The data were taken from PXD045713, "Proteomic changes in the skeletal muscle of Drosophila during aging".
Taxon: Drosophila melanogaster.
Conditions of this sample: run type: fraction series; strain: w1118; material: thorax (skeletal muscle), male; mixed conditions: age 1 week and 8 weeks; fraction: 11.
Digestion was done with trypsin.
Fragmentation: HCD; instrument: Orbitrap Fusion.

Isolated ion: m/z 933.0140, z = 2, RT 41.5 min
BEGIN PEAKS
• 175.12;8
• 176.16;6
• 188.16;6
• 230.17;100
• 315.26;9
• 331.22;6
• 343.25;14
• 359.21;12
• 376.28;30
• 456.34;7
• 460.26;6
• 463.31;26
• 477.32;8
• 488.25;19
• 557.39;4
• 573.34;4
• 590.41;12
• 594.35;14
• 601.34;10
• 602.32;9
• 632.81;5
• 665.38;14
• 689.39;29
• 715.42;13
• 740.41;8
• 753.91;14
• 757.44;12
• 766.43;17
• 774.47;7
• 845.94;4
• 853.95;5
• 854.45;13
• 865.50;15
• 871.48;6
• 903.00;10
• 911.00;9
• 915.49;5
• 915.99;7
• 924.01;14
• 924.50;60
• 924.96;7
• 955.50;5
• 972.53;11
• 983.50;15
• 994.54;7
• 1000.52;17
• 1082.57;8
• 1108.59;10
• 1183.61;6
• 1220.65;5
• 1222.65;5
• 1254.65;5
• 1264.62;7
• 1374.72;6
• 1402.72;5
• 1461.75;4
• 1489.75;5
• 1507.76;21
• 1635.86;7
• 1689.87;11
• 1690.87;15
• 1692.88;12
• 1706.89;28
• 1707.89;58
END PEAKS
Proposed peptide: [TMT6plex]-EELRNEVTAMSK[TMT6plex], probability 99%
Mods: a TMT 6/10/11-plex tag on the N-terminus and a TMT 6/10/11-plex tag on K12; Theoretical neutral mass: 1864.0130 Da; Intensity explained: 62%; Backbone bonds with an ion: 11 of 11; Stretches of unproven order: none
Interpreted peaks: 230.17 [intact tag]; 924.50 [p-NH3++]; 376.28 [y1]; 689.39 [y10++]; 463.31 [y2]; 488.25 [b2]; 1000.52 [b6]; 766.43 [y5]; 983.50 [b6-NH3]; 865.50 [y6]; 924.01 [p-H2O++]; 594.35 [y3]; 753.91 [y11++]; 665.38 [y4]; 854.45 [b5-NH3]; 359.21 [b1]; 757.44 [b4]; 972.53 [a6]; 1108.59 [y8]; 601.34 [b3]; 740.41 [b4-NH3]; 1082.57 [b7-NH3]; 994.54 [y7]; 331.22 [a1]; 1183.61 [b8-NH3]; 460.26 [a2]; 1374.72 [a10]; 871.48 [b5]; 1254.65 [b9-NH3]; 1402.72 [b10]; 1489.75 [b11]; 1461.75 [a11]; 573.34 [a3]